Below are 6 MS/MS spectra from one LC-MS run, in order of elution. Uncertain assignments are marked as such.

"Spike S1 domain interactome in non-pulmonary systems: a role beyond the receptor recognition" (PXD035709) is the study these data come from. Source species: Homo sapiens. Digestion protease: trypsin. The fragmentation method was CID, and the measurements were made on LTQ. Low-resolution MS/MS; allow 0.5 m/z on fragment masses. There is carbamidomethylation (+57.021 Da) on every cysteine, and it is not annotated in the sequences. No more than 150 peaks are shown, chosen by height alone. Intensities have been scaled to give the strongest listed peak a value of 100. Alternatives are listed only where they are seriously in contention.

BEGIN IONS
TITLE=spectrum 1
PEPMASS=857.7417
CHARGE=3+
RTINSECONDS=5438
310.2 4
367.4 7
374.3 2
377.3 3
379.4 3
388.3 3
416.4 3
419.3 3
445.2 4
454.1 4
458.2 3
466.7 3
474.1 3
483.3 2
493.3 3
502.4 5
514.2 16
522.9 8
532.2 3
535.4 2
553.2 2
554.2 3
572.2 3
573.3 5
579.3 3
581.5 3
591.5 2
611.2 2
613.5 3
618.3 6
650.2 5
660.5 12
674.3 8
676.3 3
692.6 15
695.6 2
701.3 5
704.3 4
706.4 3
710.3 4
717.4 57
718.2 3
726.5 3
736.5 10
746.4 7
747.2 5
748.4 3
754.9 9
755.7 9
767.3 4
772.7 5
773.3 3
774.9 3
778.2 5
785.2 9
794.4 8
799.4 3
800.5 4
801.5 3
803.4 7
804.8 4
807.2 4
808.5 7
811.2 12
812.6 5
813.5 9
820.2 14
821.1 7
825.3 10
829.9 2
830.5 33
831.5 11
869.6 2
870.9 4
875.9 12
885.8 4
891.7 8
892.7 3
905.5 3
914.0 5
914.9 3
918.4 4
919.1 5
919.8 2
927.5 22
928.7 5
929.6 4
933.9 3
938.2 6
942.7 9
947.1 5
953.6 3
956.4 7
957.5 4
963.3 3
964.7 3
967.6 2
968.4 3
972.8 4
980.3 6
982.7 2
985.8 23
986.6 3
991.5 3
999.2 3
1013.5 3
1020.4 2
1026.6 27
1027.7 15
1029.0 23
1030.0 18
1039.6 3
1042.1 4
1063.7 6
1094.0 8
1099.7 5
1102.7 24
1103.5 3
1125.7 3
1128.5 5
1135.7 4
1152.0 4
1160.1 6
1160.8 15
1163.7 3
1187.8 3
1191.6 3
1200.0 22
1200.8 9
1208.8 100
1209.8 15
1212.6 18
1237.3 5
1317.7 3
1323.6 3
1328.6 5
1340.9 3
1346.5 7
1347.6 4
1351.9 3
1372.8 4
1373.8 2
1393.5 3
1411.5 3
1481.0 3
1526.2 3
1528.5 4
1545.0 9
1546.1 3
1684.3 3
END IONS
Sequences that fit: {"GPPDFSSDEEREPTPVLGSGAAAAGR as its M+1 isotope": 0.90}
Interpreted peaks: y4 374.3; y5 445.2; b5 or y12^2 514.2; y8 660.5; y9 717.4; y9 M+1 718.2; b8 803.4; y17-H2O^2 811.2; y10-NH3 813.5; y17^2 820.2; y10 830.5; y10 M+1 831.5; b17^2 927.5; y20^2 985.8; y12 1026.6; y12 M+1 1027.7; y21^2 1029.0; y22^2 1102.7; y23^2 1160.1; y24^2 1208.8; b12-H2O 1328.6

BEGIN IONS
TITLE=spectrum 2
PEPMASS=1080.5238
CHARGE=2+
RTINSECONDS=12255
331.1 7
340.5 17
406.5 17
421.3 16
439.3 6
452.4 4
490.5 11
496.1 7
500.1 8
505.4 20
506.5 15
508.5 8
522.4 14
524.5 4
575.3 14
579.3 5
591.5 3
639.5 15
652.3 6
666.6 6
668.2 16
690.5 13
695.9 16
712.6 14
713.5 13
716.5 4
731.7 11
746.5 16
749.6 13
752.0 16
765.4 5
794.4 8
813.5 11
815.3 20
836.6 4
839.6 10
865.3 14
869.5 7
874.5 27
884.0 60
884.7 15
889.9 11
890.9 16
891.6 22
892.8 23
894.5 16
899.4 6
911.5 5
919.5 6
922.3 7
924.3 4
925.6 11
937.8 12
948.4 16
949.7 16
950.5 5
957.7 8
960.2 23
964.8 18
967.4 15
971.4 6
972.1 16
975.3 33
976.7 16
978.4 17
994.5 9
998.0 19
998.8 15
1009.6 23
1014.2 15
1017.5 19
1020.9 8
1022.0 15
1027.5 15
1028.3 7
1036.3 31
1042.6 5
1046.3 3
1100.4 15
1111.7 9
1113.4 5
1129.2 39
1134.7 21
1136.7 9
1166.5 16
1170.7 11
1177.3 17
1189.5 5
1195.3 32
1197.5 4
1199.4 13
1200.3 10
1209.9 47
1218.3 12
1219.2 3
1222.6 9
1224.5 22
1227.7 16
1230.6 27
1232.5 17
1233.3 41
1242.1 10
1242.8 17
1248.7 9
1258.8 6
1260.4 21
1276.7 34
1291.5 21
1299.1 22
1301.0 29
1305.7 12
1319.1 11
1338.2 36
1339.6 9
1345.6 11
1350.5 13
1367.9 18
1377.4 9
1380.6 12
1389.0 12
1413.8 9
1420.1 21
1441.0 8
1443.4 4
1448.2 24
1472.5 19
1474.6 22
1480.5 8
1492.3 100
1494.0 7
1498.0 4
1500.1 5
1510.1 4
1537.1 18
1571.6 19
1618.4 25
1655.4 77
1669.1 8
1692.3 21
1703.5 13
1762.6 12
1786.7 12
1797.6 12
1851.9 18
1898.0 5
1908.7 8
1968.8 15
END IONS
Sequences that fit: {"EPMIGVNQELAYFYPELF": 0.35}
Interpreted peaks: a5 500.1; y4 505.4; y5 668.2; y6 815.3; b8 869.5; y7 978.4; b10 1111.7; y10 1291.5; b12 1345.6; b13-H2O 1474.6

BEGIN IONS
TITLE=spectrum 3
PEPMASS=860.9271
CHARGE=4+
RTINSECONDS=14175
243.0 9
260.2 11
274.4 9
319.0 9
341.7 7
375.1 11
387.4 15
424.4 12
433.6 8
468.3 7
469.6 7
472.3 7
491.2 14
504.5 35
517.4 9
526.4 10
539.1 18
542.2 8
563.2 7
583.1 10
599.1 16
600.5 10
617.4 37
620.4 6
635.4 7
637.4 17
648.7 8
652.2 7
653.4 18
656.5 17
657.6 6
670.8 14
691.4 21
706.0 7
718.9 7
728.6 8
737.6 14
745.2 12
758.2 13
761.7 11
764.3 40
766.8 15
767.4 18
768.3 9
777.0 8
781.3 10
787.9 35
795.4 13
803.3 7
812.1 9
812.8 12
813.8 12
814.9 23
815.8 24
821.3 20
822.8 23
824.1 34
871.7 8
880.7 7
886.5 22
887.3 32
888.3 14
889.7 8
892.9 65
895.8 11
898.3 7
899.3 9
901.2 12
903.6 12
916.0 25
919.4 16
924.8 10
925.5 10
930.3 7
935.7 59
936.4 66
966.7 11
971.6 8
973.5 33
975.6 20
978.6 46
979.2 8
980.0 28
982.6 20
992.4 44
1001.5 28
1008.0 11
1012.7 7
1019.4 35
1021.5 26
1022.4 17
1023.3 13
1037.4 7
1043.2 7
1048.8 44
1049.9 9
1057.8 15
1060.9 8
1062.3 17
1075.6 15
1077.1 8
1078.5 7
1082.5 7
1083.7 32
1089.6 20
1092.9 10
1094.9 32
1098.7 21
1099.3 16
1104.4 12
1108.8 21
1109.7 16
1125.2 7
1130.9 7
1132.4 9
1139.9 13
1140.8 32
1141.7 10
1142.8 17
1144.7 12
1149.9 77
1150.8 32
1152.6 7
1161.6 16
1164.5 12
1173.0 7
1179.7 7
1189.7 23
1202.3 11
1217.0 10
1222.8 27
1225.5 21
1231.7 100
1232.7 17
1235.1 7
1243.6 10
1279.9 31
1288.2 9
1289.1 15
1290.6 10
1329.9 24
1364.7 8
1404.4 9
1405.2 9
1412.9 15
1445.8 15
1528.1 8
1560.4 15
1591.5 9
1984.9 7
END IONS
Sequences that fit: {"GVDNTFADELVELSTALEHQEYITFLEDLK as its M+1 isotope": 0.90}
Interpreted peaks: y2 260.2; y3 375.1; y7^2 433.6; y4 504.5; y5 617.4; y6 764.3; b8-NH3 803.3; y14^2 889.7; y15^2 925.5; y24^3 936.4; y16^2 975.6; y8 978.6; b19-H2O^2 1012.7; y17^2 1019.4; b19^2 1021.5; b10 1062.3; y18^2 1075.6; b21^2 1149.9; b11 1161.6; y20^2 1189.7; b22-H2O^2 1222.8; b22^2 1231.7; b23^2 1288.2; b12 1290.6; b24-H2O^2 1329.9; y26^2 1528.1

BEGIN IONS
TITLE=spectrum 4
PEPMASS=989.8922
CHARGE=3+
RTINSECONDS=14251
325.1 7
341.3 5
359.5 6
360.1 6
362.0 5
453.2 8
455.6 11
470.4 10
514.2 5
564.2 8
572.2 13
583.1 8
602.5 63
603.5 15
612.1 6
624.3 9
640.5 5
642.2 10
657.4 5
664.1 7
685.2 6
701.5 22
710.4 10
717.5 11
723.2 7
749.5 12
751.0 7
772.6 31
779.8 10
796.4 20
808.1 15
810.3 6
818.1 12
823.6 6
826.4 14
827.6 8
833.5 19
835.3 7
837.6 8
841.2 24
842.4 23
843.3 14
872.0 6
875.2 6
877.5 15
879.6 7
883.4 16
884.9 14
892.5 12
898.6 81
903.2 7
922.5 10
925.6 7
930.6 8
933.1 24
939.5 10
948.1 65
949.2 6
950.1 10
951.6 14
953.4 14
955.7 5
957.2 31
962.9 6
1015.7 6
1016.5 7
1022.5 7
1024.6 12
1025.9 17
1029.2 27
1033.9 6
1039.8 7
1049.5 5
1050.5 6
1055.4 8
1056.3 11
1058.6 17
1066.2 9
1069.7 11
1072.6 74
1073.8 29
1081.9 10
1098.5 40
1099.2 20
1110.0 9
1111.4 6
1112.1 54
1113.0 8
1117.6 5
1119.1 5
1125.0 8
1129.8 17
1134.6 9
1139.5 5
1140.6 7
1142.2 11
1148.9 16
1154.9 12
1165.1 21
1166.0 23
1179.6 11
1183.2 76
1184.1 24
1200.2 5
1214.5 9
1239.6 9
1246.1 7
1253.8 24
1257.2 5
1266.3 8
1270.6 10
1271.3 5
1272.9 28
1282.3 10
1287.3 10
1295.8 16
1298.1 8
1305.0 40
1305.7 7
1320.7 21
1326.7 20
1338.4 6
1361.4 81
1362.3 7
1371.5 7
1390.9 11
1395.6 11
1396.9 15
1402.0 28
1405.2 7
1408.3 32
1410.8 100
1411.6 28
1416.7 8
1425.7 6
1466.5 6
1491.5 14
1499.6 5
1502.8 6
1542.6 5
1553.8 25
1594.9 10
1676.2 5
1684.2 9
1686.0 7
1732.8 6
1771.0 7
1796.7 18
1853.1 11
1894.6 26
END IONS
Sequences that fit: {"LITVNTPDLVLFVGEALVGNEAVDQLVK as its M+1 isotope": 0.90}
Interpreted peaks: y3-H2O 341.3; y3 359.5; y4-NH3 470.4; y5 602.5; y5 M+1 603.5; y6 701.5; y7 772.6; b17^2 898.6; b18^2 948.1; y9 1015.7; b20-H2O^2 1024.6; b10-NH3 1049.5; y10 1072.6; b21^2 1098.5; b11 1179.6; b23^2 1183.2; b25-H2O^2 1295.8; b25^2 1305.0; y25^2 1320.7; b12 1326.7; b26^2 1361.4; b27-H2O^2 1402.0; b27^2 1410.8; b13 1425.7

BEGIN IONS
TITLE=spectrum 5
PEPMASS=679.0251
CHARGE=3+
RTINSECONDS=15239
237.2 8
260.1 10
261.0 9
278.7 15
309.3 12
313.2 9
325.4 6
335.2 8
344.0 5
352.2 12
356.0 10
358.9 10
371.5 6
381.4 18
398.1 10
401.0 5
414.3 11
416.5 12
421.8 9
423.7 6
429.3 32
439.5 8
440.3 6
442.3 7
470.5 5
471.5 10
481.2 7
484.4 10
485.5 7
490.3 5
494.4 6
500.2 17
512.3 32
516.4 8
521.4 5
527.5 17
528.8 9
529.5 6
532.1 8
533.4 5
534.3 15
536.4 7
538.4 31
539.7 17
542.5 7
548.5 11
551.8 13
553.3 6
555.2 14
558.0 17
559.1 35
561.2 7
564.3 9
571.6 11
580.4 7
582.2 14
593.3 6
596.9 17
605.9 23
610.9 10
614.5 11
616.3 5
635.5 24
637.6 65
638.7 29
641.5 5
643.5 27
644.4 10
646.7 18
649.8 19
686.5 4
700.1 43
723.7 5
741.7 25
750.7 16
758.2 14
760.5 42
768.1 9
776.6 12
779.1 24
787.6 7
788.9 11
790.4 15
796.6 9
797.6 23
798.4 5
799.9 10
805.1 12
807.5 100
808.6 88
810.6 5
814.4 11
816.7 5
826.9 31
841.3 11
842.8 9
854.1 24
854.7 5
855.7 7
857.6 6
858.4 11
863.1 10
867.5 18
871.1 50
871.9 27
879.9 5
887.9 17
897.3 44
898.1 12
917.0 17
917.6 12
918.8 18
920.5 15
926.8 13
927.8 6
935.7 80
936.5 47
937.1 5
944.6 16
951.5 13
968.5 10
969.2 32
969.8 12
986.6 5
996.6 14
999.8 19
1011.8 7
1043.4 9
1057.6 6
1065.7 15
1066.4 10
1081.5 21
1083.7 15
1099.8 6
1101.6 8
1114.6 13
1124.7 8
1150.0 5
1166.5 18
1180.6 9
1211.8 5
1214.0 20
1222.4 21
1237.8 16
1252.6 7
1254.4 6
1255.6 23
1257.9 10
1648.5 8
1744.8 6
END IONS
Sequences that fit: {"LKLEAELGNMQGLVEDFK as its M+1 isotope": 0.85}
Interpreted peaks: b4 484.4; y4-NH3 521.4; a5 527.5; y4 538.4; b11^2 614.5; y5 637.6; y5 M+1 638.7; b7 797.6; y7 807.5; b8 854.7; b16^2 871.1; y16^2 897.3; y8-H2O 917.6; y8 935.7; b17^2 944.6; b10 1099.8; y11 1237.8

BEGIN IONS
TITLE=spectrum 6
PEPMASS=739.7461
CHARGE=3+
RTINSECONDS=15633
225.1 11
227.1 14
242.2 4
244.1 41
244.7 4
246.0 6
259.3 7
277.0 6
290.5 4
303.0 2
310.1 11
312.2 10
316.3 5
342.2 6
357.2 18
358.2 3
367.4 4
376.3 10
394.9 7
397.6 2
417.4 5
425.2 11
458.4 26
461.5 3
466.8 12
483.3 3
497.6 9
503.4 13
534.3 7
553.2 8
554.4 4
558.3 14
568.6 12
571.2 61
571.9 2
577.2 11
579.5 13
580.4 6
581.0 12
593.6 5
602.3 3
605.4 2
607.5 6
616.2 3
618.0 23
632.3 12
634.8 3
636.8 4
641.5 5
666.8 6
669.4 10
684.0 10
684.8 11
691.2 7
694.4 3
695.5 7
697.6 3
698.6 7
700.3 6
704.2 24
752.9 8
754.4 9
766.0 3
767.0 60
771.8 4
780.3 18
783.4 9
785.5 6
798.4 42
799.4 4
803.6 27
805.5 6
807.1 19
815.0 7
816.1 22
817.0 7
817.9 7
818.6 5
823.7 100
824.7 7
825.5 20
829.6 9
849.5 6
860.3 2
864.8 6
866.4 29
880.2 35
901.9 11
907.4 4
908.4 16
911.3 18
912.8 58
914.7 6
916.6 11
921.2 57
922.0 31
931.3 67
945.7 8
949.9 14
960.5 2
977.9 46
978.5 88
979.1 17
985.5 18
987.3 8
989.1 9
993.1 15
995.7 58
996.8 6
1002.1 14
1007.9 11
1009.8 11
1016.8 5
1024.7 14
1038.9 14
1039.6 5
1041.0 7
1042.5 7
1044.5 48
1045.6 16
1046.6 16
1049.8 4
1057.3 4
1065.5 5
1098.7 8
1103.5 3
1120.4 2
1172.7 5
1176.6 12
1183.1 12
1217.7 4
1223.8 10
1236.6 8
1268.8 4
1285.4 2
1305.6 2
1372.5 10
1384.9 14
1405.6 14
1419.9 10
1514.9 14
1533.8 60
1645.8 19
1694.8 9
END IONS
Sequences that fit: {"LLSQDFVQIMEDIILTLPK as its M+1 isotope": 0.85}
Interpreted peaks: b2 227.1; y2 244.1; y3 357.2; y3 M+1 358.2; b4-NH3 425.2; y4 458.4; y5-H2O 553.2; y5 571.2; b10-H2O^2 579.5; b6 704.2; b13^2 767.0; b14^2 823.7; b15^2 880.2; y8 912.8; b8 931.3; b17-H2O^2 977.9; b17^2 987.3; y17^2 995.7; b9 1044.5; b9 M+1 1045.6; y10 1172.7; b14 1645.8